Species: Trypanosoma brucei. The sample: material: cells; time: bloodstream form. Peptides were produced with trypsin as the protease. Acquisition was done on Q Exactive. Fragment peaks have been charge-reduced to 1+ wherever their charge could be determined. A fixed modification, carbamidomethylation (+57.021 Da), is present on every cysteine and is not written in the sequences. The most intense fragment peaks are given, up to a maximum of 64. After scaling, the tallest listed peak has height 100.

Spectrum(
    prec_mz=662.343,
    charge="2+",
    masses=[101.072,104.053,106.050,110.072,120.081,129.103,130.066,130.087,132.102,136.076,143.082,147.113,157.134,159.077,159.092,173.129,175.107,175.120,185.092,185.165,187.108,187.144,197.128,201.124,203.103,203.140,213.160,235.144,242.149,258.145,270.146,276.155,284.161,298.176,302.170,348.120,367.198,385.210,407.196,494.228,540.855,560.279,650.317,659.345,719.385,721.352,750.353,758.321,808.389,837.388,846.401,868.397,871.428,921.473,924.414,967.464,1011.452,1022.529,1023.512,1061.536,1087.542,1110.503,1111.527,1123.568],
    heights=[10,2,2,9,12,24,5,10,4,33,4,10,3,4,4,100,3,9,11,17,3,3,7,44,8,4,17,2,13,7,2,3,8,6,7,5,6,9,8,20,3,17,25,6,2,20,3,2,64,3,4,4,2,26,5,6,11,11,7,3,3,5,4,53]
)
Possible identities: {"TVTTLSAGVSMEK": 0.99}
Molecular formula: C55H98N14O21S | Calculated monoisotopic mass: 1322.6752 Da | Share of listed intensity explained: 65% | Cleavages seen: 10 of 12 | From protein: Ubiquitin-like 1-activating enzyme E1A (Tb09.211.3610, Q38DE8) | Location: 785-797 | Precursor neutral mass: 1322.671 Da | Order taken from the database: T1-V2, G8-V9
Interpreted peaks: 104.053 (imm M) | 129.103 (y1-H2O) | 130.087 (y1-NH3) | 147.113 (y1) | 159.077 (SA internal) | 173.129 (a2) | 175.107 (TT-CO internal) | 185.092 (TT-H2O internal) | 187.108 (VS internal) | 201.124 (b2) | 203.103 (TT internal) | 258.145 (y2-H2O) | 276.155 (y2) | 284.161 (b3-H2O) | 302.170 (b3) | 348.120 (SME internal) | 385.210 (b4-H2O) | 407.196 (y3) | 494.228 (y4) | 650.317 (y6) | 721.352 (y7) | 808.389 (y8) | 921.473 (y9) | 1022.529 (y10) | 1123.568 (y11)